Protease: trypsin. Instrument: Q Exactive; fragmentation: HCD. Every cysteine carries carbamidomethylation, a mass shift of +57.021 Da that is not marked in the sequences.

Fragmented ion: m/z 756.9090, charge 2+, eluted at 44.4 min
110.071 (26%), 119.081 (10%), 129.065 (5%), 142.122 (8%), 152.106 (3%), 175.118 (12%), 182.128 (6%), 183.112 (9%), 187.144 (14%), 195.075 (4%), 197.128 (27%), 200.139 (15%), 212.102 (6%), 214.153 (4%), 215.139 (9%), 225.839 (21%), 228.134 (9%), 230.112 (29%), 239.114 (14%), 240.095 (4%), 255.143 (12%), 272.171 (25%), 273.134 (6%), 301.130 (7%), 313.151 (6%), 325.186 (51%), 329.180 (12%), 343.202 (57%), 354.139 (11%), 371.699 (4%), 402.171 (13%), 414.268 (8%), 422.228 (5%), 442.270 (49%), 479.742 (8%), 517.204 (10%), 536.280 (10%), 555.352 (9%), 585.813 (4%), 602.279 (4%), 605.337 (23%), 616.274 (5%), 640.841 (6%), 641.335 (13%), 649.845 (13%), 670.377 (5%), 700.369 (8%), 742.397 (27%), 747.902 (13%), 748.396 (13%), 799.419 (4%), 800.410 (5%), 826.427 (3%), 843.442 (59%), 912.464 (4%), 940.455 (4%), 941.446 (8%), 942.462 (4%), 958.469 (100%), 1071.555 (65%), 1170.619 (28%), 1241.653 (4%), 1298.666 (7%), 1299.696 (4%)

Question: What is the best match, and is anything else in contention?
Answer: LTQVLN[Deamidated]THYVAPR, probability 99%

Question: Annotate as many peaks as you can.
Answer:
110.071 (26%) [H immonium], 119.081 (10%) [?], 129.065 (5%) [?], 142.122 (8%) [?], 152.106 (3%) [?], 175.118 (12%) [y1+], 182.128 (6%) [?], 183.112 (9%) [?], 187.144 (14%) [a2+], 195.075 (4%) [?], 197.128 (27%) [b2-H2O+], 200.139 (15%) [internal-QV-CO], 212.102 (6%) [internal-TQ-H2O], 214.153 (4%) [?], 215.139 (9%) [b2+], 225.839 (21%) [?], 228.134 (9%) [internal-QV], 230.112 (29%) [internal-TQ], 239.114 (14%) [internal-TH], 240.095 (4%) [?], 255.143 (12%) [y2-NH3+], 272.171 (25%) [y2+], 273.134 (6%) [internal-HY-CO], 301.130 (7%) [internal-HY], 313.151 (6%) [?], 325.186 (51%) [b3-H2O+], 329.180 (12%) [internal-TQV], 343.202 (57%) [b3+], 354.139 (11%) [internal-N[Deamidated]TH], 371.699 (4%) [y6++], 402.171 (13%) [?], 414.268 (8%) [a4+], 422.228 (5%) [y7++], 442.270 (49%) [b4+], 479.742 (8%) [y8++], 517.204 (10%) [internal-N[Deamidated]THY], 536.280 (10%) [b9++], 555.352 (9%) [b5+], 585.813 (4%) [b10++], 602.279 (4%) [?], 605.337 (23%) [y5+], 616.274 (5%) [?], 640.841 (6%) [y11-H2O++], 641.335 (13%) [y11-NH3++], 649.845 (13%) [y11++], 670.377 (5%) [b6+], 700.369 (8%) [y12++], 742.397 (27%) [y6+], 747.902 (13%) [p-H2O++], 748.396 (13%) [p-NH3++], 799.419 (4%) [?], 800.410 (5%) [?], 826.427 (3%) [y7-NH3+], 843.442 (59%) [y7+], 912.464 (4%) [?], 940.455 (4%) [y8-H2O+], 941.446 (8%) [y8-NH3+], 942.462 (4%) [?], 958.469 (100%) [y8+], 1071.555 (65%) [b9+], 1170.619 (28%) [b10+], 1241.653 (4%) [b11+], 1298.666 (7%) [y11+], 1299.696 (4%) [?]

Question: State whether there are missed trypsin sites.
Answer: No missed sites.